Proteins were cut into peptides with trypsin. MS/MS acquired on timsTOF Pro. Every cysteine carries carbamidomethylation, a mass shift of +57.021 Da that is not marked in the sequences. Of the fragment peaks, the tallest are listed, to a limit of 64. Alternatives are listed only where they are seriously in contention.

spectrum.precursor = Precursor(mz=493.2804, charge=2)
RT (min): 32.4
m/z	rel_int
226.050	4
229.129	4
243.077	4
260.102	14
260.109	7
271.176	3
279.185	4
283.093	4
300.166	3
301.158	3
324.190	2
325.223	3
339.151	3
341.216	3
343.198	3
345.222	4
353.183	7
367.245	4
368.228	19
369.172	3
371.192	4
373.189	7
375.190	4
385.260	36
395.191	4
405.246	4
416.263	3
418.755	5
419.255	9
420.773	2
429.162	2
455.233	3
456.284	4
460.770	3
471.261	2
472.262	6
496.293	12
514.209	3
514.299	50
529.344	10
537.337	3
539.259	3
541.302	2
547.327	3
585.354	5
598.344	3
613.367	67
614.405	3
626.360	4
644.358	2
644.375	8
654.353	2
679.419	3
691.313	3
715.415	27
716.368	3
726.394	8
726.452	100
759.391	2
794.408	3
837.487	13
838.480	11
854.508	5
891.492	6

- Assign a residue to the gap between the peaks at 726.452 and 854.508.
  Observed 128.056, residue mass 128.059, matched to glutamine (Q).

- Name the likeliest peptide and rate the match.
  * MQLVEPLR, very high

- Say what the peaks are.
  y3 (385.260), y4 (514.299), y5 (613.367), y6 (726.452), y7 (854.508), b2 (260.109), b3 (373.189), b4 (472.262), y2-17 (271.176), y3-18 (367.245), y3-17 (368.228), y4-18 (496.293), y7-17 (837.487), y7-18(2+) (418.755), b2-17 (243.077), b4-17 (455.233), b7-17 (794.408), int. QLV (341.216)
Probably mixed in: ASLADLAVAR, charge 2, m/z 493.78; its peaks: b4 (343.198), y3 (345.222), y4 (416.263), y5 (529.344), y6 (644.375), y7 (715.415)